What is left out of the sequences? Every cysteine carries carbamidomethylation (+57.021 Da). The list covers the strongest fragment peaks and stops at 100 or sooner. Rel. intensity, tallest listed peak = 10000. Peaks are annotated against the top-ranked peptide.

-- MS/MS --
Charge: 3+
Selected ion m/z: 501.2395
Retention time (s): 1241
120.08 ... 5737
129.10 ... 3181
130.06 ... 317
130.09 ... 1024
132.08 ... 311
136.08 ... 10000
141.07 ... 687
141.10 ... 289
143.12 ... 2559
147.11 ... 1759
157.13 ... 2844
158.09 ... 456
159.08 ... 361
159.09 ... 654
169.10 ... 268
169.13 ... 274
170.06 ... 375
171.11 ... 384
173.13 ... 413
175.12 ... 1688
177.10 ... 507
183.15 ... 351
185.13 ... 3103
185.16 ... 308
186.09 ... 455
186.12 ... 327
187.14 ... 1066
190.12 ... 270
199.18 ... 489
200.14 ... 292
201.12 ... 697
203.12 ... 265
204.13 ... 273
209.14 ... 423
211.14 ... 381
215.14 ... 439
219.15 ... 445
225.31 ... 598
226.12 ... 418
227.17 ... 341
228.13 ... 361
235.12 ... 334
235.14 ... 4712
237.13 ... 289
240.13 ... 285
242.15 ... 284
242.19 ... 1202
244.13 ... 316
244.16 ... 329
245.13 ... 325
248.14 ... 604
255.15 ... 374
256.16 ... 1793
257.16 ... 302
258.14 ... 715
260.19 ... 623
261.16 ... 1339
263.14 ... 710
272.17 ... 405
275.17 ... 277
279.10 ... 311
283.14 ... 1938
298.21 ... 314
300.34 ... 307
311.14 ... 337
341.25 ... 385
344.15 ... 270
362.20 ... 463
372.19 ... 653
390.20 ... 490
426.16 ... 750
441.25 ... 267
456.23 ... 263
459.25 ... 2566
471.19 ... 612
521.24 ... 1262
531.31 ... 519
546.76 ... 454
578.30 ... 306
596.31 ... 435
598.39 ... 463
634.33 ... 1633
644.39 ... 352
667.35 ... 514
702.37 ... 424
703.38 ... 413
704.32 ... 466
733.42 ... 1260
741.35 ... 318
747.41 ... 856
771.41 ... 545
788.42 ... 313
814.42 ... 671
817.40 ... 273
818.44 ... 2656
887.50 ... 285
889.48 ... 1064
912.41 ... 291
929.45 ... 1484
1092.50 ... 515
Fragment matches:
| m/z | ion |
|---|---|
| 147.11 | y1 |
| 275.17 | y2 |
| 362.20 | y3 |
| 459.25 | y4 |
| 596.31 | y5 |
| 667.35 | y6 |
| 814.42 | y7 |
| 929.45 | y8 |
| 1092.50 | y9 |
| 546.76 | y9++ |
| 263.14 | b2 |
| 129.10 | y1-H2O |
| 130.09 | y1-NH3 |
| 257.16 | y2-H2O |
| 258.14 | y2-NH3 |
| 441.25 | y4-H2O |
| 578.30 | y5-H2O |
| 912.41 | y8-NH3 |
| 245.13 | b2-H2O |
| 235.14 | a2 |
| 426.16 | int(FYD) |
| 471.19 | int(DFAH) |
| 120.08 | imm. F |
| 136.08 | imm. Y |
Assignment: YVFYDFAHPSQK
Confidence in the match: 0.99
PTMs: none
Mass error: -4.7 ppm
Explained intensity: 43%
Bonds covered: 10 of 11
Neutral mass: 1500.697 Da

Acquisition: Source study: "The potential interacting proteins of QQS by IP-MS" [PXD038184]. The biological material was derived from Arabidopsis thaliana. The sample: material: anthers; time: flower stage 12-15; extract: immunoprecipitate. Proteolysis: trypsin. Instrument = LTQ; fragmentation = HCD.